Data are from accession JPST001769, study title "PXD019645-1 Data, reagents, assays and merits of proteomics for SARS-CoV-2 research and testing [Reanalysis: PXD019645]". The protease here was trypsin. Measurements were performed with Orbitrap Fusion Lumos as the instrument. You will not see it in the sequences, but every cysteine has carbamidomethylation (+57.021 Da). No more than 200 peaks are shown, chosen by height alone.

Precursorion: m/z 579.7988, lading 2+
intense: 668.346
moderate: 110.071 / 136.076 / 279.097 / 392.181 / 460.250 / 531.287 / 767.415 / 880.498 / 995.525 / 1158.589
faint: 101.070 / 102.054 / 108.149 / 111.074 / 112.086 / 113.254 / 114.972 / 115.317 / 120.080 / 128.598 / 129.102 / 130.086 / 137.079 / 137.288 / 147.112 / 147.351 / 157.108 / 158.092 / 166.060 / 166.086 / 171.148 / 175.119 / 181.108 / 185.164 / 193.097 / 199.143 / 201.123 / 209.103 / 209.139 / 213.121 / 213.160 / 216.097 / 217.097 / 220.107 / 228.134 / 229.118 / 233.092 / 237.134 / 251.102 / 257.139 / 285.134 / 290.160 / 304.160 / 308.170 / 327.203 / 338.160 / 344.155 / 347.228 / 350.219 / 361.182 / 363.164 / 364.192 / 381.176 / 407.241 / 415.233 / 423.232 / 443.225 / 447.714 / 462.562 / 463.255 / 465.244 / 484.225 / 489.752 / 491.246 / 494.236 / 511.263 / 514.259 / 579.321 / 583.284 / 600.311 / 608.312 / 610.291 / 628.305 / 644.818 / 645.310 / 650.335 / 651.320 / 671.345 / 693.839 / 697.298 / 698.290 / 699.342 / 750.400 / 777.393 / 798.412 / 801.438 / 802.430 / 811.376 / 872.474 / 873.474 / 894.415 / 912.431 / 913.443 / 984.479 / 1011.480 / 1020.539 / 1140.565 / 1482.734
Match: YDIVHAVGER
Estimated confidence: 99%
Modified residues: none | Mass error: +0.1 ppm | Observed mass: 1157.583 Da | Residues the ladder does not order: none
Explained peaks: 102.054: Imm-E, 110.071: Imm-H, 111.074: Imm-H 13C, 112.086: Imm-R-NH3, 136.076: Imm-Y, 137.079: Imm-Y 13C, 157.108: y1-H2O, 158.092: y1-NH3, 175.119: y1, 181.108: int HA-CO, 185.164: int IV-CO, 201.123: int DI-CO, 209.103: int HA, 209.139: int VH-CO, 213.160: int IV, 228.134: int AVG, 229.118: int DI, 237.134: int VH, 251.102: a2, 257.139: y5-H2O++, 279.097: b2, 304.160: y2, 308.170: int VHA, 344.155: y3-NH3, 350.219: int IVH, 361.182: y3, 392.181: b3, 407.241: int VHAV, 443.225: y4-NH3, 460.250: y4, 463.255: a4, 465.244: int DIVH, 489.752: y9-NH3++, 491.246: b4, 514.259: y5-NH3, 531.287: y5, 600.311: a5, 610.291: b5-H2O, 628.305: b5, 650.335: y6-H2O, 651.320: y6-NH3, 668.346: y6, 671.345: a6, 699.342: b6, 767.415: y7, 798.412: b7, 880.498: y8, 984.479: b9, 995.525: y9, 1158.589: p